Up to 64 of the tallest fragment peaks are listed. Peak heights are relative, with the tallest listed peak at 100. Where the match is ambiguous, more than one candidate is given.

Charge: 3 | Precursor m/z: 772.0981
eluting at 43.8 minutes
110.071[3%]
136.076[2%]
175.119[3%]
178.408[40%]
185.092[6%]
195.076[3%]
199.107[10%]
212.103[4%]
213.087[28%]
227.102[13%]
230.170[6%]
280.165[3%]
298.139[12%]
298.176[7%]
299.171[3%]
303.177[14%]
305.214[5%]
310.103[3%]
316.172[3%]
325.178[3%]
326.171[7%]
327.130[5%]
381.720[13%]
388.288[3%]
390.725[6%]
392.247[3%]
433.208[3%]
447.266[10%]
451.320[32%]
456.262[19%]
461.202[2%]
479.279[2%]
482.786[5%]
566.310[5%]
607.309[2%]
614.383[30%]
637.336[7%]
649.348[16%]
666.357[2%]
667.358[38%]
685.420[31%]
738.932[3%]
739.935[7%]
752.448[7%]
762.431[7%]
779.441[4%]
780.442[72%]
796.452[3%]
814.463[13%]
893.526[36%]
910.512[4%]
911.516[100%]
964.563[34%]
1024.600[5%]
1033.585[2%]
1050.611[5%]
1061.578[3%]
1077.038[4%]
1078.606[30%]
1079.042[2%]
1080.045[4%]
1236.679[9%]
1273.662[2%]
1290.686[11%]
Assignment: [+304.2071]-SSSTIIANPDIPEAYK[+304.2071] (very high)
Molecular formula: C91[13C]14H170N20[15N]4O33; Calculated monoisotopic mass: 2313.2713 Da; Error: +0.5 ppm; Explained intensity: 78%; Bond coverage: 14 of 15; Organism: Homo sapiens; Measured neutral mass: 2313.272 Da
Identified fragments:
136.076: Y immonium
185.092: internal-PD-28
199.107: internal-PE-28
212.103: internal-NP
213.087: internal-PD
227.102: internal-PE
298.139: internal-PEA
299.171: internal-IAN
305.214: whole tag
326.171: internal-PDI
327.130: internal-NPD
392.247: b(1)
451.320: y(1)
456.262: y(5)^2
461.202: internal-PEAY
479.279: b(2)
566.310: b(3)
614.383: y(2)
649.348: b(4)-18
667.358: b(4)
685.420: y(3)
752.448: a(5)
762.431: b(5)-18
780.442: b(5)
796.452: y(4)-18
814.463: y(4)
893.526: b(6)
911.516: y(5)
964.563: b(7)
1024.600: y(6)
1050.611: a(8)
1061.578: b(8)-17
1078.606: b(8)
1236.679: y(8)
1273.662: b(10)-17
1290.686: b(10)

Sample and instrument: The analysed material came from Homo sapiens. The digest was prepared with trypsin. The spectra come from Orbitrap Fusion Lumos, and fragmentation was by HCD.